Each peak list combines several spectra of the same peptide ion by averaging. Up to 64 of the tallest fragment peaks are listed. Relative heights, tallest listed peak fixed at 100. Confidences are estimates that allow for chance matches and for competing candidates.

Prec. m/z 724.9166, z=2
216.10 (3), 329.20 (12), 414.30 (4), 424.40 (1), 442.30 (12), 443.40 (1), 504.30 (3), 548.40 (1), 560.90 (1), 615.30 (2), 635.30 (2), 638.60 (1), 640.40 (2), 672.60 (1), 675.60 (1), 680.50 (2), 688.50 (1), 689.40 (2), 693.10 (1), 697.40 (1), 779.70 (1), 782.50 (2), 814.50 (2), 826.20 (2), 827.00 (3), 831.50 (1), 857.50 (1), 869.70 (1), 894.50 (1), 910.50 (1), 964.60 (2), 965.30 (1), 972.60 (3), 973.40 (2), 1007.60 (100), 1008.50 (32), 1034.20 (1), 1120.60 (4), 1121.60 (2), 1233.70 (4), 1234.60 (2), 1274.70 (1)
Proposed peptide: SQLIPQFSFIIR, 0.99
Modifications: none
Elemental formula: C69H109N17O17
Theoretical neutral mass: 1447.8187 Da
Backbone bonds with an ion: 7 of 11
Source protein: Colicin V production protein (cvpA, P08550)
Residues: 135-146
Residues the ladder does not order: S1-Q2, P5-Q6, F9-I11
Peak assignments:
548.40 y4+
782.50 y6+
1007.60 y8+
504.30 y8++
1120.60 y9+
1233.70 y10+
216.10 b2+
329.20 b3+
442.30 b4+
814.50 b7+
1274.70 b11+
414.30 a4+
443.40 b4+ isotope
1008.50 y8+ isotope
1121.60 y9+ isotope
1234.60 y10+ isotope

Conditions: organism=Escherichia coli. Fragmentation | CID. The fragment scans are low resolution (about ±0.5 m/z).